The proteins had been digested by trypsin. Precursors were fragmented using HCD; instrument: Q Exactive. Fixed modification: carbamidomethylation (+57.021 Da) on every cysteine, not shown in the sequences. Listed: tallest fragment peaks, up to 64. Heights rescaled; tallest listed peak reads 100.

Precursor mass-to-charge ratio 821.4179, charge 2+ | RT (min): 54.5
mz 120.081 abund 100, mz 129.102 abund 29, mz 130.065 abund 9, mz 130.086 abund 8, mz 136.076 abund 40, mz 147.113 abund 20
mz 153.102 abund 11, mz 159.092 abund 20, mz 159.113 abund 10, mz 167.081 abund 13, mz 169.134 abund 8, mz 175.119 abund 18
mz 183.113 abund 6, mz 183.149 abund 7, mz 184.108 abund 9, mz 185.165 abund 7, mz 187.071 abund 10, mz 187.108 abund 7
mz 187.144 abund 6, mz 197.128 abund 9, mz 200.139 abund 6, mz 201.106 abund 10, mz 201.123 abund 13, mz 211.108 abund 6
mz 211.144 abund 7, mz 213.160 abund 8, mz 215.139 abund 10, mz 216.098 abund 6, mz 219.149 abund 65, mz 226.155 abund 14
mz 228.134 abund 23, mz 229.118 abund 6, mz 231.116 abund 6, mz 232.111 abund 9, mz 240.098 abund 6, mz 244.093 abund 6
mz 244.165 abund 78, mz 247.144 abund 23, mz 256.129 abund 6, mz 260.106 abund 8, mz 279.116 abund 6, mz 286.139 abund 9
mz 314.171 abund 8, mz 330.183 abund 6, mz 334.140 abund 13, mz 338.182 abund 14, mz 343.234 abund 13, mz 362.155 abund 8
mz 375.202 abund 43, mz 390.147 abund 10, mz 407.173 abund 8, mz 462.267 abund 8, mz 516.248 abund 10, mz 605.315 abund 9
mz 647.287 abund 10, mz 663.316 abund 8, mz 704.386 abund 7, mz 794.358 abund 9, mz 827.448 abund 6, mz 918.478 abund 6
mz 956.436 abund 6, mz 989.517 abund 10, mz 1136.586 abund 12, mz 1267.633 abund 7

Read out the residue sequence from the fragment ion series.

The precursor has m/z 821.4179 and charge 2+, which gives a neutral mass of 1640.821 Da.

In the y series, reading runs from the C-terminus and begins at water plus a proton (19.018):
y1 147.113: +128.095 = K
y2 244.165: +97.052 = P
y3 343.234: +99.069 = V
y5 605.315: +262.081 = possibly D + F, or D + M(+15.99), or M + M (order not shown)
y6 704.386: +99.071 = V
y8 918.478: +214.092 = possibly D + V (order not shown)
y9 989.517: +71.039 = A
y10 1136.586: +147.069 = F
y11 1267.633: +131.047 = M
Step from the final y ion to the whole peptide (MH+): 374.20 = residues not identified by this step

Take a proton (1.007) as the start and read the b series from the N-terminus:
b2 247.144: +246.137 = possibly F + V (order not shown)
b3 375.202: +128.058 = Q

Sequence with mass gaps: <246.137>QMFA<214.092>V<262.081>VPK.

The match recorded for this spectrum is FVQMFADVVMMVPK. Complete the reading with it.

246.137 = FV (calculated 246.137)
214.092 = DV (calculated 214.095)
262.081 = MM (calculated 262.081)
Whole peptide: calculated 1640.813 Da, measured 1640.821.

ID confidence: 99%
Labelled peaks: 120.081 immonium F | 129.102 y1-H2O | 130.086 y1-NH3 | 147.113 y1 | 169.134 int. VP-CO | 187.071 int. AD | 197.128 int. VP | 200.139 int. VQ-CO | 219.149 a2 | 226.155 y2-H2O | 228.134 int. VQ | 231.116 int. VM | 232.111 int. QM-CO | 244.165 y2 | 247.144 b2 | 260.106 int. QM | 279.116 int. MF | 286.139 int. ADV | 314.171 int. DVV | 330.183 int. VVM | 334.140 int. FAD | 343.234 y3 | 362.155 int. VMM | 375.202 b3 | 407.173 int. QMF | 605.315 y5 | 704.386 y6 | 918.478 y8 | 989.517 y9 | 1136.586 y10 | 1267.633 y11